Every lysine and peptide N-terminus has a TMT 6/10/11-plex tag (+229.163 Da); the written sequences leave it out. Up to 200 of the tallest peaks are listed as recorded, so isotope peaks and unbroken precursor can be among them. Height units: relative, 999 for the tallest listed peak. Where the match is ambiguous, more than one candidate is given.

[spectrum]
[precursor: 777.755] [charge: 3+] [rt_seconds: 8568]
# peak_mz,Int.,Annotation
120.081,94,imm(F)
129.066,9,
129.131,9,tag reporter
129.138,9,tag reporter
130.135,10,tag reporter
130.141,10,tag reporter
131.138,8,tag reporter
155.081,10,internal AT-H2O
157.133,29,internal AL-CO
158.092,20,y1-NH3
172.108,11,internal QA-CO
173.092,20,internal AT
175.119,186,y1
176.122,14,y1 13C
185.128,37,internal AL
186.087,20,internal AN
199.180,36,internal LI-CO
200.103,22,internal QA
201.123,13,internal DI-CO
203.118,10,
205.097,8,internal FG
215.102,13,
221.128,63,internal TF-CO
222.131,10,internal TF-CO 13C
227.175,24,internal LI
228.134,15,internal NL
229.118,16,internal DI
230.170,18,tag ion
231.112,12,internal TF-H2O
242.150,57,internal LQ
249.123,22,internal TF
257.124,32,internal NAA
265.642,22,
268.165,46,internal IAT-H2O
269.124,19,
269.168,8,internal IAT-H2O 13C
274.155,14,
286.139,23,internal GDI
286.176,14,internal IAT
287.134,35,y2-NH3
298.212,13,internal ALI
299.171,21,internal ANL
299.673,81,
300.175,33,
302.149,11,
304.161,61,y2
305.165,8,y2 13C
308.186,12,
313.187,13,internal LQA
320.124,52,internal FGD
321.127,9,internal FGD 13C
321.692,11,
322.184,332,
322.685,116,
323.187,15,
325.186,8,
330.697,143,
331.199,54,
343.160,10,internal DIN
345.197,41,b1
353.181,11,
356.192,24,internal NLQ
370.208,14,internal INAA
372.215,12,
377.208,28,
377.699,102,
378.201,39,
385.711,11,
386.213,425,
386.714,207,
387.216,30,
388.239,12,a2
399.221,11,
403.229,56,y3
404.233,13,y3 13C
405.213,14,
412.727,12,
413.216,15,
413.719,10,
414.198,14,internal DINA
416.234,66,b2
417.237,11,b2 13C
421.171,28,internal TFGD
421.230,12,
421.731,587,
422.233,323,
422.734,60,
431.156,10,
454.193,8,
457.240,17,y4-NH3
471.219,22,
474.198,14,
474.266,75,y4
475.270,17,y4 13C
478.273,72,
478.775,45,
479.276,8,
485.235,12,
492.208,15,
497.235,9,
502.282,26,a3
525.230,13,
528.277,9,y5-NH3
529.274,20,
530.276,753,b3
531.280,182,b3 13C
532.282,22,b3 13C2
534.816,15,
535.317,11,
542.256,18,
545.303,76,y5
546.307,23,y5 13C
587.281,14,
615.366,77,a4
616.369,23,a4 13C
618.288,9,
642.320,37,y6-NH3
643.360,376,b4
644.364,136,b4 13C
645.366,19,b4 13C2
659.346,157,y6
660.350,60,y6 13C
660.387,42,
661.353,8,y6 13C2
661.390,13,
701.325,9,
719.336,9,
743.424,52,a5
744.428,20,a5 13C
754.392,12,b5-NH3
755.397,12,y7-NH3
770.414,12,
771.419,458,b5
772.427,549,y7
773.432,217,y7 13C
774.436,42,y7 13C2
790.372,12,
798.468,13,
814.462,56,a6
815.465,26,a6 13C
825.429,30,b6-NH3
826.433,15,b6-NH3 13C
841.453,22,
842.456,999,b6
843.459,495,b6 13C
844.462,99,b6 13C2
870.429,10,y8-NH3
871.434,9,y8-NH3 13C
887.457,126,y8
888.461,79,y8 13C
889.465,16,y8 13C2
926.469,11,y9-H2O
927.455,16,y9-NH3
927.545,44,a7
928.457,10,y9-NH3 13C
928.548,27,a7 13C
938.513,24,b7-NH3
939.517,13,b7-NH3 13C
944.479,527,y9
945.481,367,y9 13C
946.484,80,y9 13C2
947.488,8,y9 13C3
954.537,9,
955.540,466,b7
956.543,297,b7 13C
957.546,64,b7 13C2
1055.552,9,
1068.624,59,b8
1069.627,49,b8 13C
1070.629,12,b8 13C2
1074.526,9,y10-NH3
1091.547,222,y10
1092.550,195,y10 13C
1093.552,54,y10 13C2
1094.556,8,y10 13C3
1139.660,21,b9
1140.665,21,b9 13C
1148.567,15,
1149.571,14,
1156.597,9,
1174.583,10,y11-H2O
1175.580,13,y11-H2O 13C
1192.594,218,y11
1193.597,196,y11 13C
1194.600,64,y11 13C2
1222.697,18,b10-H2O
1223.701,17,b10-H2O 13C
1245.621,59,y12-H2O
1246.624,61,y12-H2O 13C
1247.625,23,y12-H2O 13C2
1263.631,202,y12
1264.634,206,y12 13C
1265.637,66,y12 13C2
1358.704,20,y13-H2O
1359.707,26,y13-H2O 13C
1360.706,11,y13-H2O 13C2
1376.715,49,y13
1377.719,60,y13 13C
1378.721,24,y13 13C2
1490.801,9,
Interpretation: DANLQALIATFGDINAAVER
Assignment confidence: very strong, 99%
From protein: Ubiquilin-like protein (Ubqn, Q9VWD9) | Residues: 518-537 | Taxon: Drosophila melanogaster | Precursor neutral mass: 2330.243 Da | Stretches of unproven order: none

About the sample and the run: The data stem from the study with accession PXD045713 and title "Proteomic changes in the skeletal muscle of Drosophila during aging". The sample analysed here came from Drosophila melanogaster. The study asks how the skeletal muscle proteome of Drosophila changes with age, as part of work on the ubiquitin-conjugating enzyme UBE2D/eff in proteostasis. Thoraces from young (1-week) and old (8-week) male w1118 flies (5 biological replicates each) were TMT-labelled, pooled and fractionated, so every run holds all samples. Recorded for this sample: run type: fraction series; strain: w1118; material: thorax (skeletal muscle), male; mixed conditions: age 1 week and 8 weeks; fraction: 2. Cleaved with trypsin. Which instrument and fragmentation? Orbitrap Fusion and HCD.